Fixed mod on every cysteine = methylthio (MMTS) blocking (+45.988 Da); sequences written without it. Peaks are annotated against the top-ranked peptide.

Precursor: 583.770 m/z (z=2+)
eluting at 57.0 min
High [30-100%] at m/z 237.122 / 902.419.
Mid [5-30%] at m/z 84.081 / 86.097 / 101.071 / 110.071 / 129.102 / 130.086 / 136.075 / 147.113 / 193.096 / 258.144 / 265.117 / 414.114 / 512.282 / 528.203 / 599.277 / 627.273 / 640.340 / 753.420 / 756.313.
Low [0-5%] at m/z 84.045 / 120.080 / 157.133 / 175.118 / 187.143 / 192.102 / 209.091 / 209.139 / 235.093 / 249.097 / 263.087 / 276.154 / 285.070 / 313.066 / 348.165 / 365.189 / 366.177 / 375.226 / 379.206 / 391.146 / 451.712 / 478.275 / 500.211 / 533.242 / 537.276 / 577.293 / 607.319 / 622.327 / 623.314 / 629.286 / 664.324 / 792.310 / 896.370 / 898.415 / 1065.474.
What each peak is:
y1	147.113
y2	276.154
y3	375.226
y4	512.282
y5	640.340
y6	753.420
y7	902.419
y7++	451.712
y8	1065.474
y8++	533.242
b2	265.117
b3	414.114
b6	792.310
y1-H2O	129.102
y1-NH3	130.086
y2-H2O	258.144
y5-H2O	622.327
y5-NH3	623.314
a2	237.122
int(CL-CO)	235.093
int(CL)	263.087
int(YC-CO)	285.070
int(YC)	313.066
int(HVE-H2O)	348.165
int(HVE)	366.177
int(LQH)	379.206
int(CLQ)	391.146
int(LQHV)	478.275
int(CLQH)	528.203
E-H2O immonium	84.045
K-NH3 immonium	84.081
L/I immonium	86.097
Q immonium	101.071
H immonium	110.071
Y immonium	136.075
Proposed sequence: TYCLQHVEK
Confidence: firm
Formula: C50H79N13O15S2
Cleavages seen: 8 of 8
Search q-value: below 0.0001
Protein match: Phosphomannomutase (SEC53, P07283)
Order taken from the database: none

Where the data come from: The sample was prepared from Saccharomyces cerevisiae. The study tests an affinity resin built from a high-affinity ubiquitin-binding domain (OtUBD) for enriching ubiquitylated proteins from budding yeast lysates. One experiment compares OtUBD resin with a control resin under native and denaturing lysis. A second compares OtUBD-enriched ubiquitylomes of wild-type yeast with E3 ligase deletion strains (bre1Δ, pib1Δ) by label-free quantitation. Recorded for this sample: material: whole cell lysate, affinity pulldown eluate; medium: YPD; time: mid-exponential phase. Proteins were cut into peptides with trypsin. Run on Q Exactive.